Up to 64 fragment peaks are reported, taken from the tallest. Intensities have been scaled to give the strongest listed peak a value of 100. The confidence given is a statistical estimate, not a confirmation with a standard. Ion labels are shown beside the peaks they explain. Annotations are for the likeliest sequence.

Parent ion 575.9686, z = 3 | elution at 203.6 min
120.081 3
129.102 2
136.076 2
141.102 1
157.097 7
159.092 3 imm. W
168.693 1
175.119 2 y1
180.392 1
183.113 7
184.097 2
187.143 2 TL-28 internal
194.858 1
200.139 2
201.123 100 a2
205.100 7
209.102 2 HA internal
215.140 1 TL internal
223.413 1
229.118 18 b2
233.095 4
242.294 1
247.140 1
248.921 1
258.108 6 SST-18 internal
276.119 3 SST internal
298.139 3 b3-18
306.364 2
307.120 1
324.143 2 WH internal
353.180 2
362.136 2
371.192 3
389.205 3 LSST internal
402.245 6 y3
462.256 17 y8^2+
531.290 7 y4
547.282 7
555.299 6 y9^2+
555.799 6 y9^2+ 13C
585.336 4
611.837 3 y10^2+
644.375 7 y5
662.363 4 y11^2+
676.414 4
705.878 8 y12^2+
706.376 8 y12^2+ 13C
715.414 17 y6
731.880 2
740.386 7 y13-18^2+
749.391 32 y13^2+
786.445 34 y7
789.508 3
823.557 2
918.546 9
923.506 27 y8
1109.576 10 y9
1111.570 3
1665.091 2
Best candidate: DLSSTLWHAAIEINR, 99%
Modified residues: none | Chemical formula: C76H120N22O24 | Calculated mass: 1724.8846 Da | Mass error: -0.4 ppm | Bond coverage: 12 of 14 | From protein: Fibrocystin-L (PKHD1L1, Q86WI1) | Protein positions: 3401-3415 | Taxon: Homo sapiens | Residues the ladder does not order: D1-L2, I13-N14

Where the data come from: The analysed material came from Homo sapiens. Sample conditions: material: peripheral blood mononuclear cell nuclear extract; treatment: none (nuclear proteome); extract: nuclear extract, FASP digest; method: label-free, SAX fractionation; fraction: SAX pH 4. Digestion of the proteins employed trypsin. Fragmentation = HCD.